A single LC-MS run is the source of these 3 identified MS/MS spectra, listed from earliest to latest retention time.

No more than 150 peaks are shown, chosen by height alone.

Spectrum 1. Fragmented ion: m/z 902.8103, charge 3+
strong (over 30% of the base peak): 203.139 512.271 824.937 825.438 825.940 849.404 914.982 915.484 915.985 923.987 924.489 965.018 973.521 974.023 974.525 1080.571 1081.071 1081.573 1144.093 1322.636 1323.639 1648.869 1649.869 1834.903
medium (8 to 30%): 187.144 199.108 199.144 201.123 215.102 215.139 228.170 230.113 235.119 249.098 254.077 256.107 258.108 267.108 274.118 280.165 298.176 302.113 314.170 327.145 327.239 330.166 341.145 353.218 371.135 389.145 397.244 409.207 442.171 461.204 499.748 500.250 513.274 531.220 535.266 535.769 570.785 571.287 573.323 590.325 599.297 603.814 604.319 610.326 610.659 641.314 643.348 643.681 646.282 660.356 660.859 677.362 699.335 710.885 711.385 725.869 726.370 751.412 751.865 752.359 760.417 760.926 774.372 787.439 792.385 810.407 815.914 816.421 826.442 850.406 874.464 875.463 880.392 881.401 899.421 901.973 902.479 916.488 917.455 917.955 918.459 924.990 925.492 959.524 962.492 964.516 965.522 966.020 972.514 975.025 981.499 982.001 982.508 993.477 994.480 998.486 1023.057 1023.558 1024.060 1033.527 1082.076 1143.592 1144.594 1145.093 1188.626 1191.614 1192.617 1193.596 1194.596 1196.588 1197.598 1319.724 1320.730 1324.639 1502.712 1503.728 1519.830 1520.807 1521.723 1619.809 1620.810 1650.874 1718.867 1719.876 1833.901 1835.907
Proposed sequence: VVKPFTDANPHITVEPTVVDWSAAL
Posterior probability: 0.99
PTMs: none
Peak labels: y2 (203.139), b2 (199.144), b3 (327.239), b7 (787.439), b9 (972.514), b11++ (603.814), b12++ (660.356), b13++ (710.885), b14 (1519.830), b14++ (760.417), b15 (1648.869), b15++ (824.937), b17++ (923.987), b18++ (973.521), b19++ (1023.057), b20++ (1080.571), b11-H2O (1188.626), b14-H2O++ (751.412), b17-H2O++ (914.982), b17-NH3++ (915.484), b18-H2O++ (964.516), internal SAA (230.113), internal PTV-H2O (280.165), internal PTV (298.176), internal VVD (314.170), internal TVE (330.166), internal DWS-H2O (371.135), internal DWS (389.145), internal PTVV (397.244), internal PFTD (461.204), internal VVDW (500.250), internal PTVVD (512.271), internal PFTDAN (646.282), internal PHITVE (677.362), internal PTVVD iso1 (513.274), b11++ iso1 (604.319), b12++ iso1 (660.859), b13++ iso1 (711.385), b15++ iso1 (825.438), b15++ iso2 (825.940), b15++ iso3 (826.442), b17-NH3++ iso1 (915.985), b17-NH3++ iso2 (916.488), b17++ iso1 (924.489), b17++ iso2 (924.990), b17++ iso3 (925.492), b18-H2O++ iso1 (965.018), b18-H2O++ iso2 (965.522), b18-H2O++ iso3 (966.020), b18++ iso1 (974.023), b18++ iso2 (974.525), b18++ iso3 (975.025), b19++ iso1 (1023.558), b19++ iso2 (1024.060), b20++ iso1 (1081.071), b20++ iso2 (1081.573), b20++ iso3 (1082.076), b15 iso1 (1649.869), b15 iso2 (1650.874)

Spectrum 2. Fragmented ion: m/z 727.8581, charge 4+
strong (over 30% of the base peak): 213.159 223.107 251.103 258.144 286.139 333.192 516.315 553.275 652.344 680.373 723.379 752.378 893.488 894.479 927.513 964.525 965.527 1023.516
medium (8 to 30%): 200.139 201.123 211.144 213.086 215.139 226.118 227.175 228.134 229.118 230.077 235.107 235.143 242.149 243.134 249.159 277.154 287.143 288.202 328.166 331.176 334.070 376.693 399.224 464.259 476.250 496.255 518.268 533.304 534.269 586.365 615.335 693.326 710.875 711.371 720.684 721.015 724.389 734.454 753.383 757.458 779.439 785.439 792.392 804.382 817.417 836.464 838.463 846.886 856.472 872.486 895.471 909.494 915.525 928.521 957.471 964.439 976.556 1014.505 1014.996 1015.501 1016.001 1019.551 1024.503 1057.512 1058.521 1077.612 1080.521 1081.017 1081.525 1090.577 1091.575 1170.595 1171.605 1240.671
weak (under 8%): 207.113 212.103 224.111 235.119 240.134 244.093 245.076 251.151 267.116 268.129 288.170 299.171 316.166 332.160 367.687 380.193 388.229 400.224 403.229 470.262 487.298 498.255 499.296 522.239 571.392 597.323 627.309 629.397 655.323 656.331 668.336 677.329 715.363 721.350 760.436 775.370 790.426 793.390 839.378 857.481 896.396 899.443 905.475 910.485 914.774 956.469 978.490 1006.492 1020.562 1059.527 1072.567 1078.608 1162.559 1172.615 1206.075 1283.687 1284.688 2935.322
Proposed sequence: DGILVSYMSDYLEHLLTGFPHTANGR at M+2
Posterior probability: 0.90
PTMs: none
Peak labels: y5 (518.268), y6 (655.323), y6++ (328.166), y7 (752.378), y7++ (376.693), y8 (899.443), y9 (956.469), y10 (1057.512), y11 (1170.595), y12 (1283.687), y13++ (710.875), y18++ (1014.505), b3 (286.139), b4 (399.224), y7-H2O++ (367.687), b3-H2O (268.129), a3 (258.144), b3 iso1 (287.143), b4 iso1 (400.224), y6 iso1 (656.331), y13++ iso1 (711.371), y7 iso1 (753.383), y9 iso1 (957.471), y10 iso1 (1058.521), y10 iso2 (1059.527), y11 iso1 (1171.605), y11 iso2 (1172.615), y12 iso1 (1284.688)

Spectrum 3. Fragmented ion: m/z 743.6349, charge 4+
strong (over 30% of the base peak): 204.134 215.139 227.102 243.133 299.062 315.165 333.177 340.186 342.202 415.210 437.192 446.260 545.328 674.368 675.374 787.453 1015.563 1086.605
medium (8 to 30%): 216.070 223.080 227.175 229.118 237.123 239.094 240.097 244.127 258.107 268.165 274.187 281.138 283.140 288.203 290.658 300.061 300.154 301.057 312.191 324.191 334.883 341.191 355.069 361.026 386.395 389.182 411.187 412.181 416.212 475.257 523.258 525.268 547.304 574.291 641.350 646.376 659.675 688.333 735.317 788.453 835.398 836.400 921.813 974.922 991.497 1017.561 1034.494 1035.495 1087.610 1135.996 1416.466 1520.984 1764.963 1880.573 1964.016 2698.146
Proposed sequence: NAPEIYFVGNNISSTYIADLLEVIEGK at M+2
Posterior probability: 0.95
PTMs: none
Peak labels: y2 (204.134), y3 (333.177), y4 (446.260), y5 (545.328), y6 (674.368), y7 (787.453), y9 (1015.563), y10 (1086.605), b3 (283.140), b4 (412.181), b5 (525.268), b6 (688.333), b7 (835.398), b9 (991.497), y3-H2O (315.165), internal IAD (300.154), internal PEI (340.186), internal DLL (342.202), internal PEI iso1 (341.191), y6 iso1 (675.374), y7 iso1 (788.453), b7 iso1 (836.400), y10 iso1 (1087.610)

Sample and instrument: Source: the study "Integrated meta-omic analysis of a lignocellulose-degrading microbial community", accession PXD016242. Sample conditions: organism: SEM1b microbial consortium (Ruminiclostridium thermocellum, Coprothermobacter proteolyticus, Methanothermobacter thermautotrophicus and others); material: cells from culture; medium: spruce cellulose medium; time: 18 h. Cleavage enzyme: trypsin. Data were collected with HCD fragmentation on Q Exactive.